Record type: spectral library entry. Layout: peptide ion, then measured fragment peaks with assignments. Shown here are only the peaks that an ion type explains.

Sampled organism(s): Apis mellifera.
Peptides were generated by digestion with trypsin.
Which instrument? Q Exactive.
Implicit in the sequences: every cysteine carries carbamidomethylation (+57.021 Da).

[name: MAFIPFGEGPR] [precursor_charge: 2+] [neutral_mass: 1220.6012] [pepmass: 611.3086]
mz | Relative intensity | label
120.08 | 312 | imm(F)
175.09 | 116 | a2
175.12 | 19 | y1
203.08 | 233 | b2
245.13 | 21 | int PF
312.17 | 23 | y3-NH3
329.19 | 94 | y3
350.15 | 230 | b3
380.19 | 44 | y7 2+
515.26 | 43 | y5
662.32 | 60 | y6
742.35 | 57 | y7-NH3
759.38 | 1000 | y7
872.46 | 78 | y8
1019.53 | 86 | y9
1090.57 | 19 | y10
Probability correct: 0.99

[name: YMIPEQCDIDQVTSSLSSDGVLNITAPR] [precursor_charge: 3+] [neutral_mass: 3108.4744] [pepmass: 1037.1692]
mz | Relative intensity | label
136.08 | 368 | imm(Y)
175.12 | 427 | y1
228.13 | 88 | int QV
240.10 | 60 | int EQ-H2O
255.15 | 89 | y2-NH3
258.11 | 63 | int EQ
267.12 | 366 | a2
272.17 | 696 | y2
295.11 | 726 | b2
343.21 | 580 | y3
355.16 | 174 | int PEQ
408.19 | 158 | b3
444.26 | 411 | y4
557.34 | 190 | y5
630.22 | 188 | int PEQCD
671.38 | 464 | y6
743.30 | 182 | int PEQCDI
784.47 | 809 | y7
883.53 | 78 | y8
940.56 | 453 | y9
980.49 | 60 | y19 2+
1055.57 | 248 | y10
1142.60 | 432 | y11
1150.49 | 74 | b9
1211.63 | 69 | y12-H2O
1229.65 | 1000 | y12
1342.71 | 85 | y13
Probability correct: 0.99

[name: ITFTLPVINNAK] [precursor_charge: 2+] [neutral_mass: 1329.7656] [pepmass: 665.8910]
mz | Relative intensity | label
120.08 | 237 | imm(F)
129.10 | 95 | y1-H2O
130.09 | 47 | y1-NH3
147.11 | 91 | y1
185.16 | 41 | int VI-CO
187.14 | 130 | a2
197.13 | 206 | b2-H2O
201.12 | 680 | y2-NH3
211.14 | 69 | int LP
213.16 | 37 | int VI
215.14 | 170 | b2
221.13 | 81 | int TF-CO
228.13 | 45 | int IN
231.11 | 91 | int TF-H2O
249.12 | 100 | int TF
300.13 | 39 | int NNA
310.21 | 71 | int LPV
332.16 | 191 | int TFT-H2O
344.20 | 133 | b3-H2O
350.17 | 54 | int TFT
378.22 | 36 | y7 2+
424.25 | 73 | int PVIN
429.21 | 72 | y4-NH3
445.24 | 149 | b4-H2O
446.24 | 195 | y4
463.25 | 62 | b4
538.29 | 38 | int PVINN
542.29 | 46 | y5-NH3
559.32 | 182 | y5
609.33 | 47 | int PVINNA
658.38 | 65 | y6
738.42 | 116 | y7-NH3
755.44 | 1000 | y7
868.52 | 165 | y8
969.56 | 65 | y9
1116.62 | 33 | y10
Probability correct: 0.99

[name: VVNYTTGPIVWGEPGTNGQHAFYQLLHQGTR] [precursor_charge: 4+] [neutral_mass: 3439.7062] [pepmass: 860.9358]
mz | Relative intensity | label
110.07 | 36 | imm(H)
120.08 | 118 | imm(F)
136.08 | 65 | imm(Y)
155.08 | 27 | int GP
159.09 | 130 | imm(W)
171.15 | 80 | a2
175.12 | 35 | y1
183.15 | 60 | int PI-CO
199.14 | 57 | b2
211.14 | 43 | int PI
268.16 | 41 | int GPI
313.19 | 60 | b3
333.19 | 31 | y3
373.15 | 31 | int WGE
461.25 | 35 | y4
598.30 | 122 | y5
711.39 | 74 | y6
824.48 | 51 | y7
828.42 | 71 | y14 2+
952.53 | 62 | y8
1115.60 | 48 | y9
1199.09 | 45 | y21 2+
1199.58 | 97 | y21 2+ iso1
1333.70 | 108 | y11
1470.75 | 96 | y12
1927.94 | 76 | y17
2007.97 | 162 | y18-NH3
2025.00 | 1000 | y18
2211.07 | 184 | y20
2496.17 | 57 | y22
Probability correct: 0.99